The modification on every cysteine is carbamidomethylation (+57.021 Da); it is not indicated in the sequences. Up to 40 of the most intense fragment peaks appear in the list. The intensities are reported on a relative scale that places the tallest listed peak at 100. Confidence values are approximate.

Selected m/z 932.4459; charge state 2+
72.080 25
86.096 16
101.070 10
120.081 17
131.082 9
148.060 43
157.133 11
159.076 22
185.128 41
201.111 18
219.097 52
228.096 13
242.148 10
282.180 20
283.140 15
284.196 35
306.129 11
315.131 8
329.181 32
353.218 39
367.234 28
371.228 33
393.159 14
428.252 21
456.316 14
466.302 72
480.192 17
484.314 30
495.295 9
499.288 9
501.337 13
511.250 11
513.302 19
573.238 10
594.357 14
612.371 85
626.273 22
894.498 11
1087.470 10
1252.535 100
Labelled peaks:
y1 +E 148.06
y2 +A 219.10
y3 +S 306.13
y4 +S 393.16
y5 +S 480.19
y12 1252.54
b2 +AI 185.13
b3 +V 284.20
b4 +S 371.23
b5 +L 484.31
b6 +Q 612.37
b9 +PGQ 894.50
b4-H2O 353.22
b5-H2O 466.30
b6-H2O 594.36
a2 157.13
a5 456.32
SA-CO internal 131.08
SA internal 159.08
LQ internal 242.15
QPG internal 283.14
SLQ internal 329.18
VSLQ internal 428.25
PGQDL internal 511.25
PGQDLD internal 626.27
immonium V 72.08
immonium L/I 86.10
immonium Q 101.07
immonium F 120.08
Match: AIVSLQPGQDLDFSSSAE - 99%
Modifications: none | Chemical formula: C80H126N20O31 | Calculated monoisotopic mass: 1862.8898 Da | Precursor mass error: -6.7 ppm | From protein: 50S ribosomal protein L23 (rplW, A0ABR6VD23) | Residues: 82-99

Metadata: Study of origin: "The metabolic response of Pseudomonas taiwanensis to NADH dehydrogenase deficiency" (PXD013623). The origin of the sample is Pseudomonas taiwanensis. Conditions of this sample: strain: VLB120; material: cells. Protease: trypsin. Tandem mass spectra were obtained on 6550 iFunnel Q-TOF LC/MS.